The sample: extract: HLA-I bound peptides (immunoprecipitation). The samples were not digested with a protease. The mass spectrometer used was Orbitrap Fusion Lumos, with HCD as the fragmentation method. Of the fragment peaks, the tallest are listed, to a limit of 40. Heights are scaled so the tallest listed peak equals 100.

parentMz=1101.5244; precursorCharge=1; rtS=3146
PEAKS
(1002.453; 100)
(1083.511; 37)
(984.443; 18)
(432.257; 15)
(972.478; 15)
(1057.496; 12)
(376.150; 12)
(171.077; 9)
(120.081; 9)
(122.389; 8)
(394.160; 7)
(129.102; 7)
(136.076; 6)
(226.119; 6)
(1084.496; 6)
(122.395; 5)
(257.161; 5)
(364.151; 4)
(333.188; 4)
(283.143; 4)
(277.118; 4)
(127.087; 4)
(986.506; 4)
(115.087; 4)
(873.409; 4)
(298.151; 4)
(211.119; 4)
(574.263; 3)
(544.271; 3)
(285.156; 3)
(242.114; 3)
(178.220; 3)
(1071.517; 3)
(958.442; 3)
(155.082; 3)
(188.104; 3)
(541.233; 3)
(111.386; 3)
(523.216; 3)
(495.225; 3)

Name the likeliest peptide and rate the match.
ETYFESARV (99%)

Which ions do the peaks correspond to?
120.081 is F immonium; 136.076 is Y immonium; 364.151 is internal-FES; 394.160 is b3; 432.257 is y4; 523.216 is b4-H2O; 541.233 is b4; 544.271 is y5-NH3; 972.478 is y8; 984.443 is b8; 1083.511 is parent-H2O; 1084.496 is parent-NH3

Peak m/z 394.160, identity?
At m/z 394.160: b3, corresponding to the first 3 residues (ETY), charge 1+.

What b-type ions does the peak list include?
b3, b4 and b8.

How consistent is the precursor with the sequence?
The computed m/z is 1101.5211; the error is therefore +3.0 ppm.